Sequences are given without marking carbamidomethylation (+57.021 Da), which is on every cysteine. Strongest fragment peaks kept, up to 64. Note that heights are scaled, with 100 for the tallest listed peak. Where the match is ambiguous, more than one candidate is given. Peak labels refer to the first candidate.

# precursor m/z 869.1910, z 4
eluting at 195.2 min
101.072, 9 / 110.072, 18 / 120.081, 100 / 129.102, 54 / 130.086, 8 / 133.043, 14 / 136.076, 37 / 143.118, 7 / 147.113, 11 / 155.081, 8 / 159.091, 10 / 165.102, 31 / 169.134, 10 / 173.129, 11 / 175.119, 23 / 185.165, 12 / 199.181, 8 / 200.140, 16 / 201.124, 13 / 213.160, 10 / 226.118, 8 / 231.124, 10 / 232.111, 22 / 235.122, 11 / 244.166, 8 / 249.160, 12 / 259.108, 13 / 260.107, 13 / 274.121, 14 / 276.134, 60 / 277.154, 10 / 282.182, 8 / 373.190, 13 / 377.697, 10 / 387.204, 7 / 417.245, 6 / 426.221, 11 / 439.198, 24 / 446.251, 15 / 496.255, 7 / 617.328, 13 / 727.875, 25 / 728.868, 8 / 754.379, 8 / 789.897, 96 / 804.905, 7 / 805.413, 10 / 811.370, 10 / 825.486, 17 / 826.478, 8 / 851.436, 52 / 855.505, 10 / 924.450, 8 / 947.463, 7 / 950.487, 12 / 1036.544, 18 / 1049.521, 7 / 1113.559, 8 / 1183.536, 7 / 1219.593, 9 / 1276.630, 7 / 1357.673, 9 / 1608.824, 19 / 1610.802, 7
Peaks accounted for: 175.12 is y1, 417.25 is y3, 617.33 is y5, 754.38 is y6, 377.70 is y6^2+, 851.44 is y7, 426.22 is y7^2+, 950.49 is y8, 1113.56 is y9, 1357.67 is y11, 727.88 is y12^2+, 1608.82 is y14, 804.91 is y14^2+, 1036.54 is y18^2+, 276.13 is b2, 439.20 is b3, 924.45 is b7, 259.11 is b2-17, 155.08 is internal PG, 173.13 is internal LS-28, 185.17 is internal VL-28, 201.12 is internal LS, 213.16 is internal VL, 232.11 is internal CV-28, 249.16 is internal YL-28, 260.11 is internal CV, 274.12 is internal LC, 277.15 is internal YL, 373.19 is internal LCV, 387.20 is internal LLC, 496.26 is internal PGPPF, 101.07 is immonium Q, 110.07 is immonium H, 120.08 is immonium F, 133.04 is immonium C(cam), 136.08 is immonium Y, 805.41 is y14^2+ 13C
Putative peptide: FQYLLCVLSYDPTKHPGPPFYVPHAEIER (firm)
PTMs: only the fixed ones
Chemical formula: C164H237N39O43S
Monoisotopic mass: 3472.7278 Da
Error: +2.0 ppm
Source protein: Thiopurine S-methyltransferase (TPMT, P51580)
Protein's organism: Homo sapiens
Stretches of unproven order: F1-Q2, L4-V7, L8-D11, P12-H15, P16-G17, P19-F20, A25-E26, I27-E28

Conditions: The sample is from Homo sapiens. enzyme=trypsin. Acquired with HCD fragmentation.